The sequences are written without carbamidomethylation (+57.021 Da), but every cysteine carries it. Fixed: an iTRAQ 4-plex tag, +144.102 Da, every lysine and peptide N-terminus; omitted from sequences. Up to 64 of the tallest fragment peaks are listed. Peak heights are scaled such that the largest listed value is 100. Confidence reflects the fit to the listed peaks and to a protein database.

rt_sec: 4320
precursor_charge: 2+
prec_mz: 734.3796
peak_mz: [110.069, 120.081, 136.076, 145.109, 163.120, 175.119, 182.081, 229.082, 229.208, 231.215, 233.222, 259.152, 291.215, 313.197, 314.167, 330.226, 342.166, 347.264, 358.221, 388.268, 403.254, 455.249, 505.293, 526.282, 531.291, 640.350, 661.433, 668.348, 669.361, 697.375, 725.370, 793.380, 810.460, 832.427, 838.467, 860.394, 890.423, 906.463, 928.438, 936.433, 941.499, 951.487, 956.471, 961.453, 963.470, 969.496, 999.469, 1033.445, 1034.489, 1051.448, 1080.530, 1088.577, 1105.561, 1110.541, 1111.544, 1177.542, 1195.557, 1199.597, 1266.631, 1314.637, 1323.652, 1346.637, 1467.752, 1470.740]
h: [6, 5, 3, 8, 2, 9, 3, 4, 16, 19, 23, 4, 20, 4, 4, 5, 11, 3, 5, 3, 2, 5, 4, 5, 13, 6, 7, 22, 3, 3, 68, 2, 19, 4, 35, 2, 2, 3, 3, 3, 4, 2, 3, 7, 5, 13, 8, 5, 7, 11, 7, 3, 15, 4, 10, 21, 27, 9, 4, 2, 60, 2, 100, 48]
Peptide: GGVFMYLQDK plus a sodium ion in place of a proton (+21.982 Da), site not determined - likely
Peaks accounted for: 120.081 = imm F; 136.076 = imm Y; 145.109 = tag ion; 259.152 = b2; 291.215 = y1; 330.226 = a3; 358.221 = b3; 505.293 = b4; 669.361 = y4; 725.370 = precursor-H2O^2; 832.427 = y5; 963.470 = y6; 1110.541 = y7; 1177.542 = b9; 1266.631 = y9; 1467.752 = precursor

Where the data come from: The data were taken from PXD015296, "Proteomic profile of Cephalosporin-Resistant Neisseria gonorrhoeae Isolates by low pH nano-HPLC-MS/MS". This one is from Neisseria gonorrhoeae. The study compares the whole-cell proteomes of three extended-spectrum cephalosporin-resistant Neisseria gonorrhoeae clinical isolates with the susceptible reference strain ATCC 49226 to explore resistance mechanisms. All four strains were labelled with iTRAQ 4plex, mixed, and fractionated by high-pH reversed-phase chromatography before low-pH nano-LC-MS/MS. Sample conditions: material: cells; medium: GC agar; time: 20 h growth; extract: whole-cell lysate, tryptic peptides; itraq channels: reference strain ATCC 49226 (114) and three cephalosporin-resistant clinical isolates (115, 116, 117). Enzyme: trypsin. What were the spectra measured on? Q Exactive.